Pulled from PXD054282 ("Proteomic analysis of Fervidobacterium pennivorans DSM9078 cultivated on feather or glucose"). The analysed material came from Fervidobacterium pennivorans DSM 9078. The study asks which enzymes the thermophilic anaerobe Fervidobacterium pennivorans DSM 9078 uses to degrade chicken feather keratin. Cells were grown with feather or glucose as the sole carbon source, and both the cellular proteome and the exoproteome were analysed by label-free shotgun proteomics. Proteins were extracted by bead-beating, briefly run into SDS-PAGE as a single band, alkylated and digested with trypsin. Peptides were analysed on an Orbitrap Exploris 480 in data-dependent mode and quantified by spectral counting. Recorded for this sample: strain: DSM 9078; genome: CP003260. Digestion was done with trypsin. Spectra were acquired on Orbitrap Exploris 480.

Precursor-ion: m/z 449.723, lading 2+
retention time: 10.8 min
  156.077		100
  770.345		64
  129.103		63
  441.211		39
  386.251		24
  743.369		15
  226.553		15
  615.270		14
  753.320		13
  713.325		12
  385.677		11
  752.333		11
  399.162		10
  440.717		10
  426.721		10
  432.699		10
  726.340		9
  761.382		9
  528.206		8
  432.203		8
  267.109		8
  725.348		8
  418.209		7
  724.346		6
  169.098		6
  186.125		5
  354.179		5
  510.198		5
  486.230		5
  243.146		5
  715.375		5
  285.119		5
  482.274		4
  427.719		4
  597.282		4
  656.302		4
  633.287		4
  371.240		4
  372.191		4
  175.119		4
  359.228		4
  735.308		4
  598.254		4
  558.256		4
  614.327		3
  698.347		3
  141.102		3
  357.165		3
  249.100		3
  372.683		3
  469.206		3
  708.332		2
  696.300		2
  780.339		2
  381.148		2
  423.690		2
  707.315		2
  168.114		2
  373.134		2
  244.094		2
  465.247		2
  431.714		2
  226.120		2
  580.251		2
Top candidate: KGGKENEH
Confidence: 99%
Could also be: none close
Mods: none
Elemental formula: C36H59N13O14
Explained intensity: 61%
Bonds covered: 7 of 7
From protein: L-lysine 2,3-aminomutase (Ferpe_0541, H9UAY6)
Organism: Fervidobacterium pennivorans
Observed mass: 897.431 Da
Assignments: 156.077 y1, 168.114 b2-H2O, 169.098 b2-NH3, 186.125 b2, 226.120 b3-NH3, 243.146 b3, 244.094 EN internal, 267.109 y2-H2O, 285.119 y2, 357.165 y6 2+, 371.240 b4, 372.191 b7 2+, 373.134 ENE internal, 381.148 y3-H2O, 385.677 y7 2+, 399.162 y3, 440.717 p-H2O 2+, 441.211 p-NH3 2+, 482.274 b5-H2O, 510.198 y4-H2O, 528.206 y4, 614.327 b6, 656.302 y5, 696.300 y6-NH3, 713.325 y6, 715.375 a7, 726.340 b7-NH3, 743.369 b7, 752.333 y7-H2O, 753.320 y7-NH3, 770.345 y7